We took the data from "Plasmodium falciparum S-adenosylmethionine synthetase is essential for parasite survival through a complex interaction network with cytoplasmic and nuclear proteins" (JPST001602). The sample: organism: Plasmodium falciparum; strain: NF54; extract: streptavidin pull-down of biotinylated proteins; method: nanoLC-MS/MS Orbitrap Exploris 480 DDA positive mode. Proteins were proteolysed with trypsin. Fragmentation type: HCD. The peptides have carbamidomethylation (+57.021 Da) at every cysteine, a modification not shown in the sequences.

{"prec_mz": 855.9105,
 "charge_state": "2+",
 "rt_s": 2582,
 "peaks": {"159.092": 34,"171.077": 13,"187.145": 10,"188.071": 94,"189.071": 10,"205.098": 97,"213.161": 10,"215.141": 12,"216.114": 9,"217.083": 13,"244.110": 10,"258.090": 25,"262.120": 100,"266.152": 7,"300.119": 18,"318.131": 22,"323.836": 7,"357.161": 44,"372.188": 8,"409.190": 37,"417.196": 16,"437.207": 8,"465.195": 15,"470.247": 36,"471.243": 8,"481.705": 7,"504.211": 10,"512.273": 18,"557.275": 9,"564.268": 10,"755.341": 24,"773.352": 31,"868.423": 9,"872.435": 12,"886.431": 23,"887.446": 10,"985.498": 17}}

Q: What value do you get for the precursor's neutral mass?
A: 1709.806 Da, the result of (m/z minus 1.00728) times 2.

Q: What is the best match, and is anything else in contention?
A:
* ITDSPCVLVTSEFGW, almost certain

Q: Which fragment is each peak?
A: 262.120 y2, 205.098 y1, 357.161 int. PCV, 409.190 y3, 470.247 int. PCVL, 159.092 W immonium, 773.352 b7, 258.090 int. PC, 755.341 b7-H2O, 886.431 b8, 318.131 int. TSE, 300.119 int. DSP, 985.498 b9, 417.196 b4, 465.195 int. TSEF, 217.083 int. TD, 215.141 b2, 244.110 y2-H2O, 213.161 int. VL, 187.145 a2, 868.423 b8-H2O

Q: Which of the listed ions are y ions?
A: y1, y2 and y3.

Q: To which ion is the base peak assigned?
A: m/z 262.120 represents y2, namely the last 2 residues (GW), charge 1+.